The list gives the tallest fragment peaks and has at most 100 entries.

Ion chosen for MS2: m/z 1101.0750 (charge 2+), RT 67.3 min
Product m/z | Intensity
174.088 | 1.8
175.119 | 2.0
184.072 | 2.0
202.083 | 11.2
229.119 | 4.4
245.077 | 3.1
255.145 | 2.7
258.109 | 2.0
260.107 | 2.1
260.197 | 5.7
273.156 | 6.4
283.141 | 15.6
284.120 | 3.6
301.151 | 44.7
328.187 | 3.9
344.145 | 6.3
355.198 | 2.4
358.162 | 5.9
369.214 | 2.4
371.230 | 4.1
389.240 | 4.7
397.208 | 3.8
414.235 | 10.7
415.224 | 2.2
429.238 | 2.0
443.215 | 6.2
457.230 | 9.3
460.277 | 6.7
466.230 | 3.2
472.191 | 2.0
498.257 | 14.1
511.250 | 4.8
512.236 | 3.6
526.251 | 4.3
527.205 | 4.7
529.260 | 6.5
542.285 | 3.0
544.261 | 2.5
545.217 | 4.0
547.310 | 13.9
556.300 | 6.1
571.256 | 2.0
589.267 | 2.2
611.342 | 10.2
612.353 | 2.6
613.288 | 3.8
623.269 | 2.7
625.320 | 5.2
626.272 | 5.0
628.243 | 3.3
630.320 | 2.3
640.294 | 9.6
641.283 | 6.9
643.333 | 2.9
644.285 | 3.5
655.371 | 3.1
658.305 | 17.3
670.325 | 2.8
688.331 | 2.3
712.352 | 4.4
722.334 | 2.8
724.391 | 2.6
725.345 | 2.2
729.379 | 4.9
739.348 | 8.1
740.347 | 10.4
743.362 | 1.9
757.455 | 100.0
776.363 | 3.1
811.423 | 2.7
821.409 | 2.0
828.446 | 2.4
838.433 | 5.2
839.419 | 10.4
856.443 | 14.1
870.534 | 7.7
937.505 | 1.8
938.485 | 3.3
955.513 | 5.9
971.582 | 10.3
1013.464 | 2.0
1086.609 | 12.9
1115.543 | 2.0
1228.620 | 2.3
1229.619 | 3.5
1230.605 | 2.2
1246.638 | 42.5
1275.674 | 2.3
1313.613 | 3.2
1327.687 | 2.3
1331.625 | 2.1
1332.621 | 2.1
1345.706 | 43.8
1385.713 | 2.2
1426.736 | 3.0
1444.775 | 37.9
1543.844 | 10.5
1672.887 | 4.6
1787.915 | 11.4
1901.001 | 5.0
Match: NSVIDEVVVC(cam)DTIPLSAEIK
Conf.: 99%
Close rivals: -
Calculated mass: 2200.1297 Da
Precursor error: +2.6 ppm
Explained intensity: 83%
Organism: Photorhabdus laumondii
Precursor neutral mass: 2200.135 Da
Peak assignments: 174.09 is a(2), 184.07 is b(2)-H2O, 202.08 is b(2), 229.12 is int(ID), 245.08 is int(DE), 260.11 is int(VC(cam)), 260.20 is y(2), 273.16 is a(3), 283.14 is b(3)-H2O, 301.15 is b(3), 328.19 is int(VID), 344.15 is int(DEV), 358.16 is int(IDE), 369.21 is int(PLSA), 371.23 is y(3)-H2O, 389.24 is y(3), 397.21 is b(4)-NH3, 414.24 is b(4), 415.22 is int(SVID), 443.22 is int(DEVV), 457.23 is int(VIDE), 460.28 is y(4), 498.26 is int(PLSAE), 511.25 is b(5)-H2O, 512.24 is b(5)-NH3, 529.26 is b(5), 547.31 is y(5), 611.34 is int(PLSAEI), 612.35 is int(PLSAEI) isotope, 630.32 is a(6), 640.29 is b(6)-H2O, 641.28 is b(6)-NH3, 658.31 is b(6), 740.35 is b(7)-NH3, 757.46 is y(7), 828.45 is a(8), 838.43 is b(8)-H2O, 839.42 is b(8)-NH3, 856.44 is b(8), 870.53 is y(8), 937.51 is b(9)-H2O, 938.49 is b(9)-NH3, 955.51 is b(9), 971.58 is y(9), 1086.61 is y(10), 1115.54 is b(10), 1228.62 is y(11)-H2O, 1229.62 is y(11)-NH3, 1230.61 is y(11)-NH3 isotope, 1246.64 is y(11), 1313.61 is b(12)-H2O, 1327.69 is y(12)-H2O, 1331.63 is b(12), 1332.62 is b(12) isotope, 1345.71 is y(12), 1444.78 is y(13), 1543.84 is y(14), 1672.89 is y(15), 1787.92 is y(16), 1901.00 is y(17)

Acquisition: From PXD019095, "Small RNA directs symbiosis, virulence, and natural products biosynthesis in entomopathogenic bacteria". The sample was prepared from Photorhabdus laumondii. The proteins underwent trypsin digestion. The measurements were made on Q Exactive.